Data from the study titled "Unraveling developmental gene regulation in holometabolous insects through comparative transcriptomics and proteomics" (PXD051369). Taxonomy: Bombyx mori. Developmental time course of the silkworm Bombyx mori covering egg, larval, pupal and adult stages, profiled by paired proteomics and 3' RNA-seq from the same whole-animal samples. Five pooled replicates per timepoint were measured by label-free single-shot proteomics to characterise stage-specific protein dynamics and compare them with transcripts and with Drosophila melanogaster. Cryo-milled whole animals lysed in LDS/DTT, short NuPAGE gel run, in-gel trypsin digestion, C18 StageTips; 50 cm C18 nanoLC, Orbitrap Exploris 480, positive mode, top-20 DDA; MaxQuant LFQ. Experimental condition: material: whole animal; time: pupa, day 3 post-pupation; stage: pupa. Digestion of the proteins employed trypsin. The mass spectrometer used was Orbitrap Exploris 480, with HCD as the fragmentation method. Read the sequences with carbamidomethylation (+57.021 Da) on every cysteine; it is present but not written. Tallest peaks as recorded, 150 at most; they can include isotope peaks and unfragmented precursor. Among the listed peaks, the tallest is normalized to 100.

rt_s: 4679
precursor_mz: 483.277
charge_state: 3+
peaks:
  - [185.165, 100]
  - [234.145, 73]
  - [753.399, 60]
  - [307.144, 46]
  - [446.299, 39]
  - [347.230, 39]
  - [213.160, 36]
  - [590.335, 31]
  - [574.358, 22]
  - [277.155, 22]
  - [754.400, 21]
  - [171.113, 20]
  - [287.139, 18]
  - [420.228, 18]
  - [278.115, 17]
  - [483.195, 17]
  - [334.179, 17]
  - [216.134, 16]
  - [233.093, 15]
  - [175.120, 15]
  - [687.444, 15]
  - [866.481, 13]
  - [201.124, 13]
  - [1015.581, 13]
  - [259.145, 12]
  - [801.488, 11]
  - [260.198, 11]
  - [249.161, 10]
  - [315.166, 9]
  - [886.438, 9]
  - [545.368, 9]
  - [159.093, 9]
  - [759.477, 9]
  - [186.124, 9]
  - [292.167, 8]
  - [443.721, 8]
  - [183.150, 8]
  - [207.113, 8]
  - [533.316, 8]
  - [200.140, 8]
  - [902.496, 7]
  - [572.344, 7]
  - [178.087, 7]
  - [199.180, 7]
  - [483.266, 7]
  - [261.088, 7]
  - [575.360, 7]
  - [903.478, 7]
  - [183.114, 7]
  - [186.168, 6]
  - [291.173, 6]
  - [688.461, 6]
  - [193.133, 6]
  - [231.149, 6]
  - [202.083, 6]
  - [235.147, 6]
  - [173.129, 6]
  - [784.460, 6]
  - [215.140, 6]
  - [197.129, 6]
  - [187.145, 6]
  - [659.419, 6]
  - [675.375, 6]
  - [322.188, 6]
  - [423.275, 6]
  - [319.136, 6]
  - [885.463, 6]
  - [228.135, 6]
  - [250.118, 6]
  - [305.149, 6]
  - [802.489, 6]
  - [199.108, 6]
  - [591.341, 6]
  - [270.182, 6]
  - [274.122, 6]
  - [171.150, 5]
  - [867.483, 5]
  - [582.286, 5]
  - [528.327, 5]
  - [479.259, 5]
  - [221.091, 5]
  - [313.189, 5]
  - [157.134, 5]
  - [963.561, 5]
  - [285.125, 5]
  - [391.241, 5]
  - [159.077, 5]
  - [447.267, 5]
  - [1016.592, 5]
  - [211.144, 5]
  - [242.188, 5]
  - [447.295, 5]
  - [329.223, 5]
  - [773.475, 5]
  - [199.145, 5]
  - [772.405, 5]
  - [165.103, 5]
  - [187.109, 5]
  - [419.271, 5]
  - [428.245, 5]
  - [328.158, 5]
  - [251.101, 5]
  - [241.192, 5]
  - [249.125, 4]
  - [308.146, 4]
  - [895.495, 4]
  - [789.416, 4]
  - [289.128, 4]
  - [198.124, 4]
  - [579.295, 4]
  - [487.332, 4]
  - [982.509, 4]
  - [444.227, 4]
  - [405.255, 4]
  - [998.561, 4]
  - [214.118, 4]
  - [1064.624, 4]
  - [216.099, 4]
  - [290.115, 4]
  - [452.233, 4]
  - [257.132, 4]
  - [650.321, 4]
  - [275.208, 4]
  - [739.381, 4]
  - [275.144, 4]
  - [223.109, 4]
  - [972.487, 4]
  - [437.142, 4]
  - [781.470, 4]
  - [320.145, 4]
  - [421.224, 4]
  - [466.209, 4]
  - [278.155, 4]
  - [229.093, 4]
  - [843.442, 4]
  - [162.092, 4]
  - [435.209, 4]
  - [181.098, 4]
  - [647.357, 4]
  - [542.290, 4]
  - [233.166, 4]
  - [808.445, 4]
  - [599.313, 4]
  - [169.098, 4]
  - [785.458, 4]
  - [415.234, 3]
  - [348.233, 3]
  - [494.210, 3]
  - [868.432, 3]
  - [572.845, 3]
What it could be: {"[Acetyl]-VYKLENNVVLSK": "more likely than not"}
Measured neutral mass: 1446.809 Da
What each peak is: 234.145 y_2, 347.230 y_3, 446.299 y_4, 545.368 y_5, 902.496 y_8, 1015.581 y_9, 572.344 y_10++, 305.149 b_2, 675.375 b_5, 789.416 b_6, 452.233 b_7++, 216.134 y_2-H2O, 329.223 y_3-H2O, 215.140 y_4-NH3++, 998.561 y_9-NH3, 287.139 b_2-H2O, 415.234 b_3-H2O, 886.438 b_7-NH3, 443.721 b_7-NH3++, 277.155 a_2, 405.255 a_3, 313.189 internal NVV, 235.147 y_2 isotope, 278.155 a_2 isotope, 348.233 y_3 isotope, 444.227 b_7-NH3++ isotope, 572.845 y_10++ isotope, 1016.592 y_9 isotope